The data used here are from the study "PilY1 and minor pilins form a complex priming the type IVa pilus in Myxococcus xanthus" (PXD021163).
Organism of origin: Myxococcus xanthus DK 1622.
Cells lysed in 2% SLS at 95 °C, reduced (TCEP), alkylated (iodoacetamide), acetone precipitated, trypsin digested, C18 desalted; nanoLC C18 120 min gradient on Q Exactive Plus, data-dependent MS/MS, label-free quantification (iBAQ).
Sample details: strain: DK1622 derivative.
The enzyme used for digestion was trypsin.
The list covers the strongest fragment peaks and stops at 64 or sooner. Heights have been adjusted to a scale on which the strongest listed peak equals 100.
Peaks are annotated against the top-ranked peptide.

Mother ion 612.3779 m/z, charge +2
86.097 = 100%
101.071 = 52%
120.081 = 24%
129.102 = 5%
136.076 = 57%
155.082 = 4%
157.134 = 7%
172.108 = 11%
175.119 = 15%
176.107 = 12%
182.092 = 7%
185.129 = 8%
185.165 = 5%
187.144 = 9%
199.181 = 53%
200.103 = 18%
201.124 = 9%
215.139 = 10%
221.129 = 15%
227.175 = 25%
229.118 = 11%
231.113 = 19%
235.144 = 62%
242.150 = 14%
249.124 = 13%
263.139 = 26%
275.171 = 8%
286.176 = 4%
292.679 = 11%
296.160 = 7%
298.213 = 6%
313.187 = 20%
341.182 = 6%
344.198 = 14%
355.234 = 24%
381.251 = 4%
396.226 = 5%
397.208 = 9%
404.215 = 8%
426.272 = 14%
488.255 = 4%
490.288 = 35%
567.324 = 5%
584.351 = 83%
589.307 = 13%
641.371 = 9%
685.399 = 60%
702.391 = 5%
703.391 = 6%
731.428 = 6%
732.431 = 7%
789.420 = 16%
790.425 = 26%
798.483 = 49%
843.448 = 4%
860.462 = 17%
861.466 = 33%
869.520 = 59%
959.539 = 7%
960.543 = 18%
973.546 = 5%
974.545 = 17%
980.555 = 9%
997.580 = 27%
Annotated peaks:
L/I immonium	86.097
Q immonium	101.071
internal AL-CO	157.134
internal QA-CO	172.108
y1	175.119
internal AL	185.129
internal LT-CO	187.144
a2	199.181
internal QA	200.103
internal LT	215.139
b2	227.175
internal LQ	242.150
internal ALT	286.176
y5++	292.679
internal LQA	313.187
b3	355.234
b4	426.272
y9-H2O++	490.288
y5-NH3	567.324
y5	584.351
y6	685.399
y7	798.483
y8	869.520
y9-NH3	980.555
y9	997.580
Suggested sequence: LLQALTPALQR, high, 99%
Monoisotopic mass: 1222.7398 Da
Share of listed intensity explained: 58%
Bonds covered: 6 of 10
From protein: Transcriptional regulator, LuxR family (MXAN_6889, Q1CX69)
Protein positions: 196-206
Observed mass: 1222.741 Da
Residues the ladder does not order: P7-Q10
Probably co-isolated: FTLASLTQQGR (2+), giving b2 249.124, y4 488.255, y5 589.307, y6 702.391, y7 789.420, y8 860.462, y9 973.546